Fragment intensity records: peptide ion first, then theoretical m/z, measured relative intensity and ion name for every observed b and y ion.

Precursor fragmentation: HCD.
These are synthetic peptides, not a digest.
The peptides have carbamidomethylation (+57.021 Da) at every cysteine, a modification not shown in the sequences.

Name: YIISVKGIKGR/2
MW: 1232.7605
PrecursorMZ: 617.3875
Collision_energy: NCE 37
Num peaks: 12
175.119 100 y1
277.155 65 b2
329.722 14 y6(2+)
360.235 10 y3
422.772 24 y8(2+)
479.314 38 y9(2+)
530.332 50 b10(2+)
530.341 50 y5
658.436 41 y6
757.504 16 y7
844.536 100 y8
957.620 86 y9

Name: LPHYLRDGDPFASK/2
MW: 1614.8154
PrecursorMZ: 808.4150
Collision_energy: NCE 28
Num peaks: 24
147.113 6 y1
211.144 3 b2
234.145 13 y2
305.182 13 y3
348.203 5 b3
452.250 3 y4
511.266 2 b4
534.267 4 b9(2+)
549.303 100 y5
582.793 2 b10(2+)
656.328 6 b11(2+)
691.846 15 b12(2+)
703.347 80 y12(2+)
721.352 7 y7
735.362 13 b13(2+)
751.873 33 y13(2+)
836.378 3 y8
895.478 8 b7
1067.527 98 b9
1105.564 5 y10
1311.648 6 b11
1382.685 8 b12
1405.686 7 y12
1469.717 3 b13

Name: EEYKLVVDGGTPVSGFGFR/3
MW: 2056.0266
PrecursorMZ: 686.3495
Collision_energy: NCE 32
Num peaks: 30
175.119 7 y1
259.092 9 b2
322.187 1 y2
379.209 8 y3
385.203 1 y7(2+)
422.156 3 b3
433.730 59 y8(2+)
484.253 3 y9(2+)
517.264 1 b9(2+)
526.277 6 y4
545.774 1 b10(2+)
550.251 3 b4
583.299 25 y5
596.298 1 b11(2+)
644.825 1 b12(2+)
648.323 1 y13(2+)
663.335 6 b5
670.331 100 y6
737.875 1 b14(2+)
762.403 9 b6
769.399 29 y7
861.472 6 b7
866.452 86 y8
967.500 2 y9
976.499 3 b8
1033.520 1 b9
1081.542 2 y11
1090.542 5 b10
1191.589 5 b11
1196.569 2 y12

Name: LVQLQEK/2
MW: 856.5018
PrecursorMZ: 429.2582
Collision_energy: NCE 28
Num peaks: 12
147.113 5 y1
213.160 30 b2
259.153 1 y4(2+)
276.155 8 y2
323.182 4 y5(2+)
341.218 8 b3
372.716 5 y6(2+)
404.214 10 y3
454.302 1 b4
517.298 28 y4
645.357 100 y5
744.425 30 y6

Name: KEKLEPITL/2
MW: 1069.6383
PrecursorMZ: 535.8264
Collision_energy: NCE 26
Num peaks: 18
132.102 11 y1
233.150 100 y2
258.145 2 b2
346.234 1 y3
363.213 6 b6(2+)
386.240 3 b3
419.755 33 b7(2+)
443.286 22 y4
470.279 70 b8(2+)
499.324 6 b4
572.329 3 y5
628.366 31 b5
685.413 1 y6
725.419 4 b6
813.508 4 y7
838.503 97 b7
939.551 14 b8
942.551 12 y8

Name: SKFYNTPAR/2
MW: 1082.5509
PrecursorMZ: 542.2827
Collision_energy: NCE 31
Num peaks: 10
175.119 7 y1
216.134 37 b2
343.209 10 y3
363.203 18 b3
434.719 3 y7(2+)
444.257 8 y4
498.767 13 y8(2+)
558.299 27 y5
721.363 54 y6
868.431 100 y7

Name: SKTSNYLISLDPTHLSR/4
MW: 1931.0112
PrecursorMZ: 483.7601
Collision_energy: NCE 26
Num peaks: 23
159.095 4 b3(2+)
175.119 9 y1
262.151 6 y2
307.174 3 y5(2+)
341.164 6 b6(2+)
355.701 41 y6(2+)
375.235 6 y3
397.706 4 b7(2+)
413.214 20 y7(2+)
469.756 23 y8(2+)
512.294 5 y4
513.272 100 y9(2+)
518.257 13 b5
569.814 97 y10(2+)
611.819 15 b11(2+)
613.342 5 y5
626.356 7 y11(2+)
681.320 59 b6
710.394 48 y6
794.404 29 b7
825.421 19 y7
938.505 6 y8
1025.537 6 y9